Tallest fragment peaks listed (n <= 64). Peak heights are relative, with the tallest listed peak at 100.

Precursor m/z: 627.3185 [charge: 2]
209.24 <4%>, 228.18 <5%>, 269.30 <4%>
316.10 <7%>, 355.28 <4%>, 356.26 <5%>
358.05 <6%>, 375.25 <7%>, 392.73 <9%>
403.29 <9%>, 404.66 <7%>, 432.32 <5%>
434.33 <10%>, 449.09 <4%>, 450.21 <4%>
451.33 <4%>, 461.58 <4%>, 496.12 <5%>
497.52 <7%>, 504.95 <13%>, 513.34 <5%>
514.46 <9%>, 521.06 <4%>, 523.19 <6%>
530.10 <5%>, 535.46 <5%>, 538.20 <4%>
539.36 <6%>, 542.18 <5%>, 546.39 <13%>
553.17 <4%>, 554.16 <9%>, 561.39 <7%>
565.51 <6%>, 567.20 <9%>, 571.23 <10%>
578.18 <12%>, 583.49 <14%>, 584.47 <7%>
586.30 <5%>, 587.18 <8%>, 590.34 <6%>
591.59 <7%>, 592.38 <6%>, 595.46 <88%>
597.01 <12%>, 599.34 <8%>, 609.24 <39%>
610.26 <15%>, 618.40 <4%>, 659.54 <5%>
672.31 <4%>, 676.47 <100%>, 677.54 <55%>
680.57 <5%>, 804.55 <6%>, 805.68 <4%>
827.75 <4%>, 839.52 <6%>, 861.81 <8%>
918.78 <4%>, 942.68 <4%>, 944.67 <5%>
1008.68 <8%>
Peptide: [Carbamidomethyl]-STM[Oxidation]GKPQRLY [tentative]
Observed mass: 1252.622 Da
Ions assigned:
451.33 y3
676.47 y5
804.55 y6
861.81 y7
1008.68 y8
504.95 y8^2
450.21 b4
578.18 b5
434.33 y3-NH3
546.39 y9-H2O^2
228.18 b2-H2O
375.25 b3-H2O
432.32 b4-H2O
677.54 y5 13C
805.68 y6 13C

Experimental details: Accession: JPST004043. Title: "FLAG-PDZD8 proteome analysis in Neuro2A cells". The sample comes from Mus musculus. Recorded for this sample: strain: Neuro2A; material: anti-FLAG immunoprecipitate from whole cell extract; extract: anti-FLAG affinity purification, SDS-PAGE. Proteins were proteolysed with trypsin. Mass spectrometer used: LTQ Orbitrap. Expect fragment mass errors of up to 0.5 m/z.